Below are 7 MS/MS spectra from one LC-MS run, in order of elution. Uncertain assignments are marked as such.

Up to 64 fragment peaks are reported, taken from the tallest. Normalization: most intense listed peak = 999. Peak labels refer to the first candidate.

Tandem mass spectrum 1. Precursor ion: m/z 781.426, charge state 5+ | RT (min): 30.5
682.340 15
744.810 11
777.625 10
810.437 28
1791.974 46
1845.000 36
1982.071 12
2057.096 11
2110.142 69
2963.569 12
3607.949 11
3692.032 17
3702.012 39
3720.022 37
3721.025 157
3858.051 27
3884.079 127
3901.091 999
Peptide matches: no reliable match

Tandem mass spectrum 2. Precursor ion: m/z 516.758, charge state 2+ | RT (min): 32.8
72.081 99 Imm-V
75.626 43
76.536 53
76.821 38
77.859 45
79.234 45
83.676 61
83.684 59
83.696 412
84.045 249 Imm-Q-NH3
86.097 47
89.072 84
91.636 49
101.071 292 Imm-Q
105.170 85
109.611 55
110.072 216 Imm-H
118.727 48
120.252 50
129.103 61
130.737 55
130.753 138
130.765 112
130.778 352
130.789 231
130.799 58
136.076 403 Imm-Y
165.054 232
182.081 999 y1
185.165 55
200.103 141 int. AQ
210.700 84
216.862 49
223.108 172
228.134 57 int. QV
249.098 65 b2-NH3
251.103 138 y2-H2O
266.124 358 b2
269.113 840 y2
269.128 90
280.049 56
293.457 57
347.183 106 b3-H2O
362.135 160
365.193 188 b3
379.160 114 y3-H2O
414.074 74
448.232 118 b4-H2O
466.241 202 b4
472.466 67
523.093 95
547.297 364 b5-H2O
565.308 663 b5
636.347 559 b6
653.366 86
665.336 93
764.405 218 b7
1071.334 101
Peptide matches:
1) HQVTVAQSY [near certain]

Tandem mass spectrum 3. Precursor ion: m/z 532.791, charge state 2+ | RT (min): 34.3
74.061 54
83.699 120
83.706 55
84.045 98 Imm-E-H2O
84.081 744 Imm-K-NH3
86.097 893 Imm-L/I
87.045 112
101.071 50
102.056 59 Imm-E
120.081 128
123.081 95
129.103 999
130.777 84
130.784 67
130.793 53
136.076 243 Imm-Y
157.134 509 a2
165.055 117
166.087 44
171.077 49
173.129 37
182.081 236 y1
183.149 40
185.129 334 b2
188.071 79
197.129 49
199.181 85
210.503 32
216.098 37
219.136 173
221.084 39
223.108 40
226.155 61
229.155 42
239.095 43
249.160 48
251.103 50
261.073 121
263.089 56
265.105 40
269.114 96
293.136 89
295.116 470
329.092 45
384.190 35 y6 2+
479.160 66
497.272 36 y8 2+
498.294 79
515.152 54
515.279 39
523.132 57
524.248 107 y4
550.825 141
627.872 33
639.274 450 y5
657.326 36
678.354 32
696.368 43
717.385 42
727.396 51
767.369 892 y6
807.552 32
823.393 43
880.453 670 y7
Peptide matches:
1) ALIKDREGY [near certain]

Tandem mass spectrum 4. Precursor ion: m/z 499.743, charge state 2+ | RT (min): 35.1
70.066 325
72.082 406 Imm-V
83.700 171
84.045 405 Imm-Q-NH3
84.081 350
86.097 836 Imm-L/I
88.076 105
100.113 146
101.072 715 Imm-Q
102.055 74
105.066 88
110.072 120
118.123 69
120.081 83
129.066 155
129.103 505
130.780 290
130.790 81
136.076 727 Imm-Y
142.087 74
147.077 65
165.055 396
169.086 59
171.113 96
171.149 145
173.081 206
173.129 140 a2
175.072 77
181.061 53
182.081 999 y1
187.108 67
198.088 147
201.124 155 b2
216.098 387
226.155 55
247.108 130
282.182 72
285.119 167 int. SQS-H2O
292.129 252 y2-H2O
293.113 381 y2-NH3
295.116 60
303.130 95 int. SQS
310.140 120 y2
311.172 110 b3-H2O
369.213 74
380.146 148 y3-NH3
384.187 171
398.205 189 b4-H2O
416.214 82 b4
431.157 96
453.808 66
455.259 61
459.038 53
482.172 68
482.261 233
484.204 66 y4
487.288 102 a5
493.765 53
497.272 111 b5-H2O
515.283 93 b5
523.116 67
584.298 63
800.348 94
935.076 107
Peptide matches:
1) LSQSVSSQY [very likely]

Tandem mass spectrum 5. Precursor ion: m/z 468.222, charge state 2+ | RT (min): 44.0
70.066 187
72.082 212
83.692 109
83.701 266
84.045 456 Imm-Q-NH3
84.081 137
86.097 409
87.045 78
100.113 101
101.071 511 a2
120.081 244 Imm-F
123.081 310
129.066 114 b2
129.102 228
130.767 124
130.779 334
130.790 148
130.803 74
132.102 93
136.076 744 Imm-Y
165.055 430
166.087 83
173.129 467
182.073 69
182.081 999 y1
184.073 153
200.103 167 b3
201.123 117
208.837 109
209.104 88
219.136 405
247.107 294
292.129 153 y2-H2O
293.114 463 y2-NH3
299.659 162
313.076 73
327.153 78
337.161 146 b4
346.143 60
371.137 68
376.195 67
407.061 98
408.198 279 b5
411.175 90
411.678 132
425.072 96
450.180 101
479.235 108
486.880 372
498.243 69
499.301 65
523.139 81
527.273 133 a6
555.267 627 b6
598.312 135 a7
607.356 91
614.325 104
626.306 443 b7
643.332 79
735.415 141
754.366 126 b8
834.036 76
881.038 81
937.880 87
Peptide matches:
1) GAAHAFAQY [near certain]

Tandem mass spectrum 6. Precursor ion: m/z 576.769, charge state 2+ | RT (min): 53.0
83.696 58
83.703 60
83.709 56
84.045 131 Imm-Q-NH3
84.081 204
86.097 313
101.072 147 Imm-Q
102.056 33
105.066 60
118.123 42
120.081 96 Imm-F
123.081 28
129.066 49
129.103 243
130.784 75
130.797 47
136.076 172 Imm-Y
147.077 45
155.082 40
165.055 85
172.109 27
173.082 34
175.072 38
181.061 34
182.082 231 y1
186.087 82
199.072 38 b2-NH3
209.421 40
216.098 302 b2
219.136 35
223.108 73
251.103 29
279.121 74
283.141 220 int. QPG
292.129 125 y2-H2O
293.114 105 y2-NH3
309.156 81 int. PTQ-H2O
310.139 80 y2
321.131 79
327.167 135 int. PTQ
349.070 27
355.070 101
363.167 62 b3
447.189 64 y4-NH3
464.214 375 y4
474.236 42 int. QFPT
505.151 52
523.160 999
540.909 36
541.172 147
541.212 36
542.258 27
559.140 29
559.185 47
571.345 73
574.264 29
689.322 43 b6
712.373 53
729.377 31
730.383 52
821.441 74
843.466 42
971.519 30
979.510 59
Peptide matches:
1) SQFPTQPGQY [very likely]

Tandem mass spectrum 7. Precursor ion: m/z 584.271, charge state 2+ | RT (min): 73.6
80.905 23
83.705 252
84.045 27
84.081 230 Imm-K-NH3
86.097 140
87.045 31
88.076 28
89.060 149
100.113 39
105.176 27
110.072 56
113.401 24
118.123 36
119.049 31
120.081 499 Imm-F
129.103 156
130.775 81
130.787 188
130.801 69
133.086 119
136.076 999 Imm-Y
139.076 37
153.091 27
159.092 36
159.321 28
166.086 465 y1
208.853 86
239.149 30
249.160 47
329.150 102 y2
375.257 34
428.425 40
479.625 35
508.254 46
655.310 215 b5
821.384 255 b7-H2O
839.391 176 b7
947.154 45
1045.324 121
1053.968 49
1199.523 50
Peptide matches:
1) KFYTDPSYF [very likely]

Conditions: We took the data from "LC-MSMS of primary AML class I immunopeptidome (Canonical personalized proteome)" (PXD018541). The material is from Homo sapiens. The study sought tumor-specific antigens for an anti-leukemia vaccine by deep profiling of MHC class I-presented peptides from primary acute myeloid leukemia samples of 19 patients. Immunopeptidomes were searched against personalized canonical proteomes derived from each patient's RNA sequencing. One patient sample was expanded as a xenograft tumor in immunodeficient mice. Recorded for this sample: material: leukemic blasts; clinical group: acute myeloid leukemia; extract: MHC class I peptides. Protease treatment was omitted before the peptides were measured. The data come from Q Exactive HF.